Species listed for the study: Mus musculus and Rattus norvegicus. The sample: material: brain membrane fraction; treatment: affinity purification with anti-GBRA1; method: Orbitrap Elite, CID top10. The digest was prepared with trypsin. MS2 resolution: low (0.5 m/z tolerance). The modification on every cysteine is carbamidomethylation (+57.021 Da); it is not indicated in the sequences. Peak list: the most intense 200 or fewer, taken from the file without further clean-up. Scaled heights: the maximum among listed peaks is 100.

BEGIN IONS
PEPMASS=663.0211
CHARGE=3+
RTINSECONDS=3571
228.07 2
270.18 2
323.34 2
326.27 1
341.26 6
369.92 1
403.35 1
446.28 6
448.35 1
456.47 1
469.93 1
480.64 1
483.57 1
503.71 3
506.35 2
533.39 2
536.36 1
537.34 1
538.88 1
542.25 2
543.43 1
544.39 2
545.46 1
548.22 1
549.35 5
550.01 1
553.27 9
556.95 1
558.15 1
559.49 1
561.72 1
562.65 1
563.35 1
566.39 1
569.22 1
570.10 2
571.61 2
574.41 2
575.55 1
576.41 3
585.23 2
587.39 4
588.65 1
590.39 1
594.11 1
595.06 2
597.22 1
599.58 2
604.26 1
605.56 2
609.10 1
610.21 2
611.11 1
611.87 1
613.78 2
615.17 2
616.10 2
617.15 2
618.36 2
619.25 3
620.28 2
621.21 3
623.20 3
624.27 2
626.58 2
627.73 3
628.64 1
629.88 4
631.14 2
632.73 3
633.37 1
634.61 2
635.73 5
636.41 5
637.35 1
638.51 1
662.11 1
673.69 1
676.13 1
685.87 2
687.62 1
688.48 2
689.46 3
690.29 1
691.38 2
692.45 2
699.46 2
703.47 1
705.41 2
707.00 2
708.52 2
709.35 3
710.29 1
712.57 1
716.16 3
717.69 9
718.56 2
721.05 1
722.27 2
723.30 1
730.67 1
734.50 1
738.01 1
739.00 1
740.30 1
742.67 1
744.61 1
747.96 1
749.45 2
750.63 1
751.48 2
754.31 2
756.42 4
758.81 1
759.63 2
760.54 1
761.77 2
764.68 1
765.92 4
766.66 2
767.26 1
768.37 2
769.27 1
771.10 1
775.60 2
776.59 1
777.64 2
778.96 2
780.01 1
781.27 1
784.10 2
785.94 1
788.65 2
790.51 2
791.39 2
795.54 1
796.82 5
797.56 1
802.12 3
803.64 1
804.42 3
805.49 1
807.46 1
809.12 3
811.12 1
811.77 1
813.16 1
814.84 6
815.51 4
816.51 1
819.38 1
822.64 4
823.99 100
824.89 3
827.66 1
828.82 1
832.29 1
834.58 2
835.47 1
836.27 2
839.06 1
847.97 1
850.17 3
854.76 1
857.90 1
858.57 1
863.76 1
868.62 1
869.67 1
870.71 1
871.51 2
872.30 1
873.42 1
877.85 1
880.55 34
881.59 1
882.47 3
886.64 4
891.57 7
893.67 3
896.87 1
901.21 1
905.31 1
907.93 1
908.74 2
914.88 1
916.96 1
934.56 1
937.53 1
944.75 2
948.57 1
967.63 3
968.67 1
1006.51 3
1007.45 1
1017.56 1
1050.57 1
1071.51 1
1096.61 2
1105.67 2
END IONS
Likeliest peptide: VKIPDLTDVN[+0.9840]SIDKWSR
ID confidence: 0.99
Other candidates: none in contention
Modifications: deamidation on N10
Chemical formula: C88H143N23O29
Cleavages seen: 10 of 16
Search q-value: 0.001
Neutral mass: 1986.041 Da
Order taken from the database: L6-D8, I12-D13, K14-R17
Identified fragments: b2 228.07, b3 341.26, y8++ 503.71, b5 or y9++ 553.27, y4 576.41, y12++ 717.69, y13++ 775.60, y6 804.42, y6 isotope 805.49, y14++ 823.99, y15++ 880.55, b8 882.47, y7 891.57, y16++ 944.75, y8 1006.51, y8 isotope 1007.45, y9 1105.67